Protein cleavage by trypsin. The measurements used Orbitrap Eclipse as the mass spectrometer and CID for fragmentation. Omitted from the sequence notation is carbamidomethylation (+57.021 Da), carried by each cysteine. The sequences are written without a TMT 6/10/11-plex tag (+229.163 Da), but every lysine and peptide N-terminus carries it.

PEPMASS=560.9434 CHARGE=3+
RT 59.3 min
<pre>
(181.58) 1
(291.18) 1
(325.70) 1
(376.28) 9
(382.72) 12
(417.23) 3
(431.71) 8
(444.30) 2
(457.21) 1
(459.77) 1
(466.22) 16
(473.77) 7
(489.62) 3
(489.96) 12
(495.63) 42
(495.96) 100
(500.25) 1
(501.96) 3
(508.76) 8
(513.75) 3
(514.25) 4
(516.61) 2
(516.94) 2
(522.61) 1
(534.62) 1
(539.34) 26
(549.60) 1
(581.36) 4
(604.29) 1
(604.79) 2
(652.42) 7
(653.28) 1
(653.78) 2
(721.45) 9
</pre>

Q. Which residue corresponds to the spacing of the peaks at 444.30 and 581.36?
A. Gap of 137.06 observed, consistent with residue mass 137.06 for histidine (H).

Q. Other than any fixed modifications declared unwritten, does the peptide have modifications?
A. Yes, as follows: phosphorylation on S4 and phosphorylation on S6.

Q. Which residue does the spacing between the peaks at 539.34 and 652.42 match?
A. The residue matching the gap of 113.08 is leucine or isoleucine (L/I), residue mass 113.08.

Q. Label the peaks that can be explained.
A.
m/z 376.28: y1 +K
m/z 539.34: y2 +Y
m/z 652.42: y3 +I
m/z 444.30: b2 +TI
m/z 581.36: b3 +H
m/z 291.18: b3 2+
m/z 431.71: b5 2+ +S(ph)N
m/z 653.28: b8 2+ +S(ph)IY
m/z 721.45: y4-H3PO4
m/z 325.70: b4-H3PO4 2+
m/z 382.72: b5-H3PO4 2+
m/z 466.22: b6-H3PO4 2+
m/z 604.29: b8-H3PO4 2+
m/z 604.79: b8-H3PO4 2+ M+1
m/z 653.78: b8 2+ M+1

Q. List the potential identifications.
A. TIHS(ph)NS(ph)IYK
ID confidence: 0.99

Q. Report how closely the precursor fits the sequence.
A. Error in ppm: -0.4 (calculated m/z 560.9436).

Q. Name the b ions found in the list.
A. b2, b3, b5 and b8.

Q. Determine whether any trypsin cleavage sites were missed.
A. No, none.